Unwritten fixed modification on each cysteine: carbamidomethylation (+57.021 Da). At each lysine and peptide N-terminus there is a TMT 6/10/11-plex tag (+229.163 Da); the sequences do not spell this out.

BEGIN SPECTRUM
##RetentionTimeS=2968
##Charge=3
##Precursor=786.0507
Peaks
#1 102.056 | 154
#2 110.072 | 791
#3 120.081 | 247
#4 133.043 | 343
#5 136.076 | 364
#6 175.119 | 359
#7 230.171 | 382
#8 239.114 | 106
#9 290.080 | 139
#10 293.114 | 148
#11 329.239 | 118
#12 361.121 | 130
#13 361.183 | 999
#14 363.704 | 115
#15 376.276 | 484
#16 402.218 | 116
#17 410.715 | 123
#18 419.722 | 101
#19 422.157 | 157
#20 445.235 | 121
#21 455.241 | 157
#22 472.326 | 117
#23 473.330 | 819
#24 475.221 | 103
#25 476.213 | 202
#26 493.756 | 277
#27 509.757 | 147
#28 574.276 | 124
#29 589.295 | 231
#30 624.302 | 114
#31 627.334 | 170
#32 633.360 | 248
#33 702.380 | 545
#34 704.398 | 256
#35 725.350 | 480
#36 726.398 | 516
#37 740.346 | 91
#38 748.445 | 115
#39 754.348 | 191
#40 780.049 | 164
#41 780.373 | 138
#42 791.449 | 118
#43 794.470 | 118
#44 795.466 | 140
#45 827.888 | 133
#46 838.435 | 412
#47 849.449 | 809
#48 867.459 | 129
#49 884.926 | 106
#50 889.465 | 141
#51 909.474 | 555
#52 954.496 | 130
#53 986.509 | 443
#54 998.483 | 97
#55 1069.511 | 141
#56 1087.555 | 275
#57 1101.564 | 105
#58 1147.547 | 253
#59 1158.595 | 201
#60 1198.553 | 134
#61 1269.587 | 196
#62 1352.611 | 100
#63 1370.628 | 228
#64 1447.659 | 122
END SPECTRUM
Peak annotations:
y(1)+ +R: 175.12
y(3)+ +GE: 361.18
y(4)+ +D: 476.21
y(5)+ +I: 589.30
y(6)+ +L: 702.38
y(7)+ +F: 849.45
y(8)+ +H: 986.51
y(8)++: 493.76
y(9)+ +T: 1087.56
y(10)+ +A: 1158.60
y(12)+ +CE: 1447.66
b(3)+ +FSC: 624.30
b(4)+ +T: 725.35
b(5)+ +L: 838.44
b(6)+ +A: 909.47
b(7)+ +C: 1069.51
b(8)+ +E: 1198.55
b(9)+ +A: 1269.59
b(10)+ +T: 1370.63
b(11)++ +H: 754.35
b(12)++ +F: 827.89
b(15)++ +LID: 998.48
b(10)-H2O+: 1352.61
precursor-H2O+++: 780.05
precursor-NH3+++: 780.37
internal TH: 239.11
internal CE: 290.08
internal ACE: 361.12
E immonium: 102.06
H immonium: 110.07
F immonium: 120.08
C(cam) immonium: 133.04
whole tag: 230.17
Proposed peptide: FSCTLACEATHFLIDGER
P(correct): 99%
Modified residues: only the fixed ones | Formula: C99[13C]4H159N26[15N]O32S2 | Monoisotopic mass: 2355.1190 Da | Bond coverage: 14 of 17 | Residues the ladder does not order: F1-C3, G16-E17

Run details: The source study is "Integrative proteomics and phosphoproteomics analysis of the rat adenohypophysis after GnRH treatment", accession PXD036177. Source organism: Rattus norvegicus. Proteins were digested with trypsin. The spectra come from Q Exactive HF, and fragmentation was by HCD.